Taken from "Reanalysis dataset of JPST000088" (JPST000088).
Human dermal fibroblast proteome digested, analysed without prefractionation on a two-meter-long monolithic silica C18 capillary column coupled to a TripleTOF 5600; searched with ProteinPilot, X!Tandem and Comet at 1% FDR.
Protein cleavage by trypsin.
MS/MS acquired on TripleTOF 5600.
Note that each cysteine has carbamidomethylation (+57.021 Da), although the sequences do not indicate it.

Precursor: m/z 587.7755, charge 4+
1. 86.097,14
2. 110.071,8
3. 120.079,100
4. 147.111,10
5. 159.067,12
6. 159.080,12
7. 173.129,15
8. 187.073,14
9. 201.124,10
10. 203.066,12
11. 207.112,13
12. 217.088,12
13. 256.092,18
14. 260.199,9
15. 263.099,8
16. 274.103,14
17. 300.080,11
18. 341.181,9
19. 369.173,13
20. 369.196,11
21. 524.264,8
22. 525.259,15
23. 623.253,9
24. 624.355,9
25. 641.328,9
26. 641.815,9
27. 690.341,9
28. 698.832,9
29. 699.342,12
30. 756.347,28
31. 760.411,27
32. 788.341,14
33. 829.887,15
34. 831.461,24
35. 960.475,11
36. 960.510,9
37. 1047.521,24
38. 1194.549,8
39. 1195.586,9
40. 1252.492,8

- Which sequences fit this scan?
  DASIVGFFDDSFSEAHSEFLK
Reliability: secure

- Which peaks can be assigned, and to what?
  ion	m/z
immonium L/I	86.097
immonium H	110.071
immonium F	120.079
y1	147.111
a2	159.080
SI-CO internal	173.129
b2	187.073
SI internal	201.124
DS internal	203.066
b3-H2O	256.092
y2	260.199
b3	274.103
b4-H2O	369.173
y9²⁺	524.264
b6-H2O	525.259
y11²⁺	641.328
b7	690.341
y12²⁺	698.832
y13²⁺	756.347
y6	760.411
y14²⁺	829.887
y7	831.461
y8	960.475
y9	1047.521

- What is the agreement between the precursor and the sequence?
  With a calculated m/z of 587.7734, the error comes to +3.6 ppm.

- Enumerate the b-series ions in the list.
  b2, b3 and b7.

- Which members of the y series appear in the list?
  y1, y2, y6, y7, y8, y9, y11, y12, y13 and y14.

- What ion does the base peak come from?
  m/z 120.079 is assigned as immonium F, that is, the immonium ion of phenylalanine.